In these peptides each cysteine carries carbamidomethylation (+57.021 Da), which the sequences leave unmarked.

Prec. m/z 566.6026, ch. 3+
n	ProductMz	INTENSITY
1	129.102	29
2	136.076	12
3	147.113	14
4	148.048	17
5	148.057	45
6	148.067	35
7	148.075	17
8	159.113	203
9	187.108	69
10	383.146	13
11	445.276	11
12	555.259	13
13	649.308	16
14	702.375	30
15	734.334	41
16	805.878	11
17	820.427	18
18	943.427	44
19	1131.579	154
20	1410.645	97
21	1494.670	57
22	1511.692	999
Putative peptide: SVTNEDVTQEQLGGAK with a sodium ion in place of a proton (+21.982 Da); the site is not settled (confidence 40%)
Neutral mass: 1696.786 Da
Interpreted peaks: 1511.692: y14, 159.113: a2, 1410.645: y13, 187.108: b2, 1494.670: y14-17, 702.375: y7, 129.102: y1-18, 147.113: y1, 445.276: y5, 805.878: y15^2

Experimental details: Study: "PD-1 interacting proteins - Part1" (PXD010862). Material from Mus musculus was analysed. Conditions of this sample: material: CD4+ effector T cells; extract: Strep-Tactin affinity purification of PD-1 complexes. Protease used: trypsin. Acquisition instrument: Orbitrap Fusion Lumos. Fragment m/z values are singly charged equivalents where a charge could be assigned, and as recorded otherwise.